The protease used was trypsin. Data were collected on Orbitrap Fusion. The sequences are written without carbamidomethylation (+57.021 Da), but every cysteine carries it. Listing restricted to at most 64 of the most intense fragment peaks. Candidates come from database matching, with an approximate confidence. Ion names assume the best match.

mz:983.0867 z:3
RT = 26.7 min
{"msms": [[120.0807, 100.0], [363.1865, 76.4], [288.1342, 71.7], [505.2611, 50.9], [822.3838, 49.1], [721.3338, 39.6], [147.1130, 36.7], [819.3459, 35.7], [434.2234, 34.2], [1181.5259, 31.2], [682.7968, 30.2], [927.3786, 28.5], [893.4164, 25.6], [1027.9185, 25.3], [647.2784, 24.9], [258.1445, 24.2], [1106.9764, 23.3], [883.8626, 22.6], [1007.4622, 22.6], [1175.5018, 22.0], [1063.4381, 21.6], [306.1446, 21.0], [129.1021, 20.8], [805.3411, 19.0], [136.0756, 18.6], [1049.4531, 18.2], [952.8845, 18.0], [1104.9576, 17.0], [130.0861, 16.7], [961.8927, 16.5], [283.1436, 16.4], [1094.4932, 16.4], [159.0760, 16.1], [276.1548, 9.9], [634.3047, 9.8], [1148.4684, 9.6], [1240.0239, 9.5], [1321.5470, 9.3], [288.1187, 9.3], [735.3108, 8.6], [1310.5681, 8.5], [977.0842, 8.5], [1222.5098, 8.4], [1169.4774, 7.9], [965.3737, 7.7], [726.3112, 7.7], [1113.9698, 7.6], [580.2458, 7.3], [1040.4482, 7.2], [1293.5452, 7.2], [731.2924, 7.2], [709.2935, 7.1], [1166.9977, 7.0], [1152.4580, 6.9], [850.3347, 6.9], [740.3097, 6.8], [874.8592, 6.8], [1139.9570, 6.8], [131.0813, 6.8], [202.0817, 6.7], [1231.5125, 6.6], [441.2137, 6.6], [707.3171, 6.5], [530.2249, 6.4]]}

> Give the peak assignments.
ion	m/z
y1 +K	147.1130
y2 +E	276.1548
y3 +S	363.1865
y4 +A	434.2234
y5 +A	505.2611
y6 +E	634.3047
y7 +S	721.3338
y8 +T	822.3838
y9 +A	893.4164
y10 +N	1007.4622
y11 +S	1094.4932
y12 +S	1181.5259
y13 +E	1310.5681
y21^2+	1049.4531
y22^2+ +D	1106.9764
y23^2+ +H	1175.5018
y24^2+ +E	1240.0239
y25^2+ +Y	1321.5470
b2 +GT	159.0760
b3 +F	306.1446
b6 +YEH	735.3108
b7 +D	850.3347
b10 +DRT	1222.5098
b11 +A	1293.5452
b11^2+	647.2784
b12^2+ +A	682.7968
b13^2+ +S	726.3112
b15^2+ +GE	819.3459
b16^2+ +E	883.8626
b17^2+ +S	927.3786
b19^2+ +SN	1027.9185
b20^2+ +A	1063.4381
b21^2+ +T	1113.9698
y1-H2O	129.1021
y1-NH3	130.0861
y2-H2O	258.1445
y15-NH3^2+	740.3097
y21-H2O^2+	1040.4482
y23-NH3^2+	1166.9977
y24-NH3^2+	1231.5125
b3-H2O	288.1342
b16-H2O^2+	874.8592
b18-H2O^2+	961.8927
b21-H2O^2+	1104.9576
b22-H2O^2+	1148.4684
a2	131.0813
a6	707.3171
parent-H2O^3+	977.0842
int SN	202.0817
int SEA	288.1187
immonium F	120.0807
immonium Y	136.0756

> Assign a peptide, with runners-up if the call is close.
GTFYEHDDRTAASGEESSNATSEAASEK
Probability: 0.99